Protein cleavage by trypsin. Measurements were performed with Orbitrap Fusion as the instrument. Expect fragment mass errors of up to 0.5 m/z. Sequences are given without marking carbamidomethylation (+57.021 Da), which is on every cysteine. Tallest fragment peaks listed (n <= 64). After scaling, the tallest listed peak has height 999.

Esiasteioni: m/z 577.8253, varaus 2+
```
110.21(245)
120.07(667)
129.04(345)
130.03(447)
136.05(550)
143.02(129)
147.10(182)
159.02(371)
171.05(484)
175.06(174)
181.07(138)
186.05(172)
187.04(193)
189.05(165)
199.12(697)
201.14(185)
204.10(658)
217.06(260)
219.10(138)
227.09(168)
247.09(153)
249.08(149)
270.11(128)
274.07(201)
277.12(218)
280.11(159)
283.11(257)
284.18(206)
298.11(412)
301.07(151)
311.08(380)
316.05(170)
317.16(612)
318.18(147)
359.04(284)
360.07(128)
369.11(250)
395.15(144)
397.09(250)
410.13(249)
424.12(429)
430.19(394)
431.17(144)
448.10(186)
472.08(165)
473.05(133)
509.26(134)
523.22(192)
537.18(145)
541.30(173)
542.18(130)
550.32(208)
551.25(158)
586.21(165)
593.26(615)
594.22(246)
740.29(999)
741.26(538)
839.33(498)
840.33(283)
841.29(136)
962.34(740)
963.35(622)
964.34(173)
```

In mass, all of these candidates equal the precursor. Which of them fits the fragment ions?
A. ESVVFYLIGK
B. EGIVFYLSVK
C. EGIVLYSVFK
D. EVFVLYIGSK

Option A, ESVVFYLIGK. Ion types: b and y; matched: 9 for A, 2 for B, 2 for C and 2 for D.

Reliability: 0.99
Ion assignments:
mz,ion
120.07,Imm-F
129.04,y1-H2O
136.05,Imm-Y
147.10,y1
186.05,y2-H2O
187.04,y2-NH3
189.05,a2
199.12,b2-H2O
204.10,y2
217.06,b2
298.11,b3-H2O
316.05,b3
317.16,y3
397.09,b4-H2O
430.19,y4
431.17,y4 isotope
593.26,y5
594.22,y5 isotope
740.29,y6
741.26,y6 isotope
839.33,y7
840.33,y7 isotope